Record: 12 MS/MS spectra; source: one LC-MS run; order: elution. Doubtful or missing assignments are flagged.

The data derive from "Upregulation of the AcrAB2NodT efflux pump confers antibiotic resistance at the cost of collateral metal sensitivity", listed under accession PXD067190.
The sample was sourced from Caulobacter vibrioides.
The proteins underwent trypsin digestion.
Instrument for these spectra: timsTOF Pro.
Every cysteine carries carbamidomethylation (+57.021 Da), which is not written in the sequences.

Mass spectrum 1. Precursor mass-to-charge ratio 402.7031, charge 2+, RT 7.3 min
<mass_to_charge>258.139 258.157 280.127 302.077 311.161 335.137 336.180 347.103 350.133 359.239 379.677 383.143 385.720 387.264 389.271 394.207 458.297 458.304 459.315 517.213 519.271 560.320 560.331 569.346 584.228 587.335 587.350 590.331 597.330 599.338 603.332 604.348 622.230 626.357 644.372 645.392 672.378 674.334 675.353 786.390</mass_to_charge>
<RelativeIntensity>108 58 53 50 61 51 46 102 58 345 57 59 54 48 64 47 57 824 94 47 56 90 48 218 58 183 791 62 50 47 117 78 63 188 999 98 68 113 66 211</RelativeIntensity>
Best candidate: CGEVIAR
Assignment confidence: 99%
Modifications: only the fixed ones
Peak identities: 347.103 -> b3; 359.239 -> y3; 458.304 -> y4; 569.346 -> y5-H2O; 587.350 -> y5; 626.357 -> y6-H2O; 644.372 -> y6

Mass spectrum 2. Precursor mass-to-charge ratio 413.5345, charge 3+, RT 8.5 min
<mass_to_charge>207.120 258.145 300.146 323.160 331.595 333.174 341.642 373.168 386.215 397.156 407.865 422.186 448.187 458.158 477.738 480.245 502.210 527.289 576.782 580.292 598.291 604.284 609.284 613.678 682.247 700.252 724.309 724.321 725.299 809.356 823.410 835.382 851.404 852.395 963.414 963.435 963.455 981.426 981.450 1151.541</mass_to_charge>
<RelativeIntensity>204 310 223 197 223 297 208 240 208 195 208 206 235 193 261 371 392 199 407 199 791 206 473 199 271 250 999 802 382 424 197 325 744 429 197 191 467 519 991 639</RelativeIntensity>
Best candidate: SGIEKDEFGEK
Assignment confidence: 99%
Modifications: none
Protein match: OmpA-related protein (CC_0925, Q9A9P9)
Peak identities: 258.145 -> b3; 333.174 -> y3; 373.168 -> int EKD; 407.865 -> p-NH3 3+; 480.245 -> y4; 502.210 -> int EKDE; 609.284 -> y5; 724.309 -> y6; 835.382 -> y7-NH3; 852.395 -> y7; 963.435 -> b9; 981.450 -> y8; 1151.541 -> y10

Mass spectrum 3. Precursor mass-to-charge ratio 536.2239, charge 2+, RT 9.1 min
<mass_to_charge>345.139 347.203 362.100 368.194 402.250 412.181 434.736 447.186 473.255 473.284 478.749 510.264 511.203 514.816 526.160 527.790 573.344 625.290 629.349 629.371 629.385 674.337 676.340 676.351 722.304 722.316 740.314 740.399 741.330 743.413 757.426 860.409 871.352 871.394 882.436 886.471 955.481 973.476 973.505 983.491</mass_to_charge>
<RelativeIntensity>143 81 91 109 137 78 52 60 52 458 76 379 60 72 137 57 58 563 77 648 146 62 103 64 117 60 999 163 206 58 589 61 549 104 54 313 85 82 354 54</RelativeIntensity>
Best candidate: EAMDDYATR
Assignment confidence: 99%
Modifications: none
Peak identities: 347.203 -> y3; 362.100 -> int MDD; 510.264 -> y4; 625.290 -> y5; 722.316 -> y6-H2O; 740.314 -> y6; 871.352 -> y7

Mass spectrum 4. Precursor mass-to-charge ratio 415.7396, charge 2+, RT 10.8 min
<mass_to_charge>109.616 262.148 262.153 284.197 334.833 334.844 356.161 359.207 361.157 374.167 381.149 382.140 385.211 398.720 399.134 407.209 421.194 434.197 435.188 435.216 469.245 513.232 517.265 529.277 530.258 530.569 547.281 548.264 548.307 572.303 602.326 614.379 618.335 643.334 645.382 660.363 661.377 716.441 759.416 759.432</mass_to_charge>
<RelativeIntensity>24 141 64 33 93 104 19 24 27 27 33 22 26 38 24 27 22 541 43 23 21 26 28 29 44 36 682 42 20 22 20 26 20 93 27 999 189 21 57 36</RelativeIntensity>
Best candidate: AVIIGDSR
Assignment confidence: 99%
Modifications: none
Peak identities: 262.153 -> y2; 284.197 -> b3; 434.197 -> y4; 530.258 -> y5-NH3; 547.281 -> y5; 643.334 -> y6-NH3; 660.363 -> y6; 759.432 -> y7

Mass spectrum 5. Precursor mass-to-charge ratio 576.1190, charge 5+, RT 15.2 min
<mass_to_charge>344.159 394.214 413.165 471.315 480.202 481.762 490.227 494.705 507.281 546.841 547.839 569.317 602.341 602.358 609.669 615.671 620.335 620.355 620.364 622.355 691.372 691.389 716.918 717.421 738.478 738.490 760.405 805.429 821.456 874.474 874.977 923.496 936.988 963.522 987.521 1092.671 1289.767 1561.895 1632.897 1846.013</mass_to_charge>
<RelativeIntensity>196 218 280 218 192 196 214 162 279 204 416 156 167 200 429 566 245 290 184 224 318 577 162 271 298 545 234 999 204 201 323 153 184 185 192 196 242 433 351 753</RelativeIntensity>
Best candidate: QVHAALANVGAPDAEAAPTPKEPAVPVKK
Assignment confidence: 90%
Modifications: none
Protein match: Transcriptional regulator (CC_0949, Q9A9M7)
Peak identities: 394.214 -> b8-H2O 2+; 413.165 -> int PDAE; 546.841 -> y10 2+; 602.341 -> b6-H2O; 615.671 -> y18 3+; 620.355 -> b6; 622.355 -> int PKEPAV; 691.389 -> b7; 716.918 -> y14 2+; 717.421 -> y14 2+ M+1; 738.490 -> y7; 805.429 -> b8; 874.474 -> y17 2+; 874.977 -> y17 2+ M+1; 1092.671 -> y10; 1561.895 -> y15

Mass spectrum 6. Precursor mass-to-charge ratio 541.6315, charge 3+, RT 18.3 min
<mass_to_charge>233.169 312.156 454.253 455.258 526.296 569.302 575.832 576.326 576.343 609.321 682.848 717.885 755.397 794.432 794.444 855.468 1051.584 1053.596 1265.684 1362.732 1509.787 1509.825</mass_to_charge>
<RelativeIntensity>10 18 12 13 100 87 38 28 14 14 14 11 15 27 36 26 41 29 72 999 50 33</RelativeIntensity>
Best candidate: ALQAAAELPPGTLNTR
Assignment confidence: 25%
Other candidates: ILIDGQDISNVPPNK (20%); none of these (55%)
The fragments do not clearly separate these candidates.
Peak identities for the first candidate: 455.258 -> b5; 526.296 -> b6; 855.468 -> y8

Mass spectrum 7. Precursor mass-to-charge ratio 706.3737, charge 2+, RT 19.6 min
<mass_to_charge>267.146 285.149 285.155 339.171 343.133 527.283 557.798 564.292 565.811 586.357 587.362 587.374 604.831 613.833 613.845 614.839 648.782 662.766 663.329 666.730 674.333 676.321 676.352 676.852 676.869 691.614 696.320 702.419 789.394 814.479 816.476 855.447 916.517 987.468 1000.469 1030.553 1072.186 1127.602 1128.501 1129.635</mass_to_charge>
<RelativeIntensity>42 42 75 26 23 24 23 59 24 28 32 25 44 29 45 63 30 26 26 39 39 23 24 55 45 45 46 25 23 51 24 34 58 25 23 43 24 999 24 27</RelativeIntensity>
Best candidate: NAVPDTLDAQIVR
Assignment confidence: 90%
Modifications: none
Peak identities: 267.146 -> b3-H2O; 285.155 -> b3; 586.357 -> y5; 604.831 -> y11-H2O 2+; 613.845 -> y11 2+; 814.479 -> y7; 1030.553 -> y9; 1127.602 -> y10

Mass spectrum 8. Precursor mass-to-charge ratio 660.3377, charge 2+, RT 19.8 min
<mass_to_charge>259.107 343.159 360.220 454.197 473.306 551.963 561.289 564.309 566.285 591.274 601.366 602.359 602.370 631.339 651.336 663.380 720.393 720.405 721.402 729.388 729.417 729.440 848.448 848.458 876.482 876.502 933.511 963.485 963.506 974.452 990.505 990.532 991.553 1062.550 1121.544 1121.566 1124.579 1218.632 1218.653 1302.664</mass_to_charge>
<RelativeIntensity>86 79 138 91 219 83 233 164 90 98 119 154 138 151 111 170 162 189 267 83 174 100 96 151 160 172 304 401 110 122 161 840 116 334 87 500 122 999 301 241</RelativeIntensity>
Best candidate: TPMGGFQGALGGVK
Assignment confidence: 99%
Modifications: none
Peak identities: 360.220 -> y4; 473.306 -> y5; 561.289 -> y12 2+; 601.366 -> y7; 651.336 -> p-H2O 2+; 729.417 -> y8; 876.502 -> y9; 933.511 -> y10; 990.532 -> y11; 1121.566 -> y12; 1218.632 -> y13

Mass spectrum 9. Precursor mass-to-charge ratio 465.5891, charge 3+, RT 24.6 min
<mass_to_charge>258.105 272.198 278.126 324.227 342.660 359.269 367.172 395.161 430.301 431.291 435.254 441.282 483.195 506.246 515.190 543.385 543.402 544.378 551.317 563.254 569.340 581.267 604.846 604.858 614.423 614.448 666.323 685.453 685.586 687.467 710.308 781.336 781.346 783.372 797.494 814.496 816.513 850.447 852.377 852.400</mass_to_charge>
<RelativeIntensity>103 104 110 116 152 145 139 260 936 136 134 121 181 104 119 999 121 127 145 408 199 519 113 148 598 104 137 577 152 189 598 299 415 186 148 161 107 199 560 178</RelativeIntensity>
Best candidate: DAAHSVEAAIALVK
Assignment confidence: 99%
Modifications: none
Protein match: Large ribosomal subunit protein uL1 (rplA, Q9AAG0)
Peak identities: 258.105 -> b3; 272.198 -> y5 2+; 359.269 -> y3; 367.172 -> a4; 395.161 -> b4; 430.301 -> y4; 543.385 -> y5; 563.254 -> b6-H2O; 569.340 -> y11 2+; 581.267 -> b6; 604.858 -> y12 2+; 614.423 -> y6; 685.453 -> y7; 710.308 -> b7; 781.346 -> b8; 814.496 -> y8; 852.377 -> b9

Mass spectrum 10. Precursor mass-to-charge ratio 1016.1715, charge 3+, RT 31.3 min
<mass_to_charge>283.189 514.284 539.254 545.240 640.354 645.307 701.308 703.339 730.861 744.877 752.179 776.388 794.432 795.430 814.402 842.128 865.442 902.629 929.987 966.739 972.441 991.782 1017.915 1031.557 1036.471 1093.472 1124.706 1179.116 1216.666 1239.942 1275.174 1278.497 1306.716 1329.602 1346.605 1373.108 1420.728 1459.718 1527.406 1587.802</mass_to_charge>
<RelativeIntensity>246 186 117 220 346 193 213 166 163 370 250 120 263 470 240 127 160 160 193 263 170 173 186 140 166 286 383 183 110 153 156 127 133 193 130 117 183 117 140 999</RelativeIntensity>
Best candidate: QEQVTDMSAVLSGLPADSSVVDTEVEVLK
Assignment confidence: 60%
Other candidates: none of these (40%)
Peak identities: 701.308 -> b6; 1031.557 -> y9; 1329.602 -> b13-NH3; 1346.605 -> b13; 1459.718 -> b14; 1587.802 -> y15

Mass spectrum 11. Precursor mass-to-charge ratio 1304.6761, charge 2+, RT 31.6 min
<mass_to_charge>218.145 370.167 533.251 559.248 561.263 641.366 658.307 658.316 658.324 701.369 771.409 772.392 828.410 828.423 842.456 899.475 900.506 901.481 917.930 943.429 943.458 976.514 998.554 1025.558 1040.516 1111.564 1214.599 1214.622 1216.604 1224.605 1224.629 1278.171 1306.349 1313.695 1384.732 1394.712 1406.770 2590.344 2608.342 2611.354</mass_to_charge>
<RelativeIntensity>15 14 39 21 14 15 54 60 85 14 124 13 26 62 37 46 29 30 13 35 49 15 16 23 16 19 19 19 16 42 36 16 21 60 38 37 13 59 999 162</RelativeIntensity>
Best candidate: GAMDALVLGDPALAVTDVGPVIDAEAK
Assignment confidence: 99%
Modifications: none
Protein match: Bifunctional protein PutA (CA606_11535, A0A290MLM6)
Peak identities: 533.251 -> y5; 559.248 -> b6; 658.324 -> b7; 771.409 -> b8; 828.423 -> b9; 842.456 -> y8; 899.475 -> y9; 943.458 -> b10; 998.554 -> y10; 1025.558 -> y21 2+; 1040.516 -> b11; 1111.564 -> b12; 1214.622 -> y12; 1224.629 -> b13; 1313.695 -> y13; 1384.732 -> y14; 1394.712 -> b15; 2608.342 -> p

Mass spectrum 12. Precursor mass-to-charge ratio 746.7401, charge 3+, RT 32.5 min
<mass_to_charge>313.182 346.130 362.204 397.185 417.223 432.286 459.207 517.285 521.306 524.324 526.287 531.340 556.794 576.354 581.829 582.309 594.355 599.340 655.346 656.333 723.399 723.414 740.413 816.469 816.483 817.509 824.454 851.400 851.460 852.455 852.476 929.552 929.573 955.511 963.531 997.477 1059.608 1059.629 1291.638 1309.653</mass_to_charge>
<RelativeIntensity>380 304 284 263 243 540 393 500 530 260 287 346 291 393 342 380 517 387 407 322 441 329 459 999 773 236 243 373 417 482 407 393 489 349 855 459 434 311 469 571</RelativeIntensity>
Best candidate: QIAPALEQLSEELADVVTIAK
Assignment confidence: 90%
Modifications: none
Peak identities: 313.182 -> b3; 432.286 -> y4; 459.207 -> int LSEE; 531.340 -> y5; 576.354 -> b6-H2O; 594.355 -> b6; 723.399 -> b7; 816.483 -> y8; 851.460 -> b8; 929.573 -> y9; 963.531 -> y18 2+; 1291.638 -> b12-H2O; 1309.653 -> b12